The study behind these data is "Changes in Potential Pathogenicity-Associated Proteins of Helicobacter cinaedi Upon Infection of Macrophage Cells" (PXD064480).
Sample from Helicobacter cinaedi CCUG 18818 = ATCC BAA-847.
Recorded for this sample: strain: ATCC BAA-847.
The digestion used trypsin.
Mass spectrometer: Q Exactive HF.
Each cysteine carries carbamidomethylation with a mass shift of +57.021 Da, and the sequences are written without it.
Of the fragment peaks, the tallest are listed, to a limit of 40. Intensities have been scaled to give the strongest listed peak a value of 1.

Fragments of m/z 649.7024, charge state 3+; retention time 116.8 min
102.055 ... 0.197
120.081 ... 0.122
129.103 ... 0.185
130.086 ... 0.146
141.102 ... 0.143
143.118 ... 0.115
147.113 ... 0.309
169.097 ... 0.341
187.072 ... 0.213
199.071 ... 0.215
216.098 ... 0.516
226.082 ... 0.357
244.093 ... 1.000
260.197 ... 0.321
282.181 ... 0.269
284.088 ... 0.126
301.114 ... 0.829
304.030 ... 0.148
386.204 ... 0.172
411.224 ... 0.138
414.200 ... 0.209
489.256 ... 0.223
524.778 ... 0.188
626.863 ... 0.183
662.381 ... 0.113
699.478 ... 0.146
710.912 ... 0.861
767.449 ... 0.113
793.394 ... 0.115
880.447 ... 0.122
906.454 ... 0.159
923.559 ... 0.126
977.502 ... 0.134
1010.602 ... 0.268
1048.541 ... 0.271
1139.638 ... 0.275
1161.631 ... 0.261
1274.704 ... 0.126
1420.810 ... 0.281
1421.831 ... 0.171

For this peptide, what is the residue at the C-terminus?
K (lysine).

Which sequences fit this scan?
1. NEGIIPALESSHALAALLK (confidence 99%)

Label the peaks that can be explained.
102.055 [Imm-E]; 129.103 [y1-H2O]; 130.086 [y1-NH3]; 141.102 [internal PA-CO]; 147.113 [y1]; 169.097 [internal PA]; 187.072 [internal EG]; 216.098 [a2]; 226.082 [b2-H2O]; 244.093 [b2]; 260.197 [y2]; 282.181 [internal IPA]; 284.088 [b3-NH3]; 301.114 [b3]; 386.204 [a4]; 411.224 [internal PALE]; 414.200 [b4]; 626.863 [y12^2]; 662.381 [y13^2]; 699.478 [y7]; 710.912 [y14^2]; 767.449 [y15^2]; 923.559 [y9]; 1010.602 [y10]; 1139.638 [y11]; 1420.810 [y14]

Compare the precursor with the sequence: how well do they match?
Referenced to the computed m/z of 649.7018, the error is +0.9 ppm.

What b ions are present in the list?
b2, b3 and b4.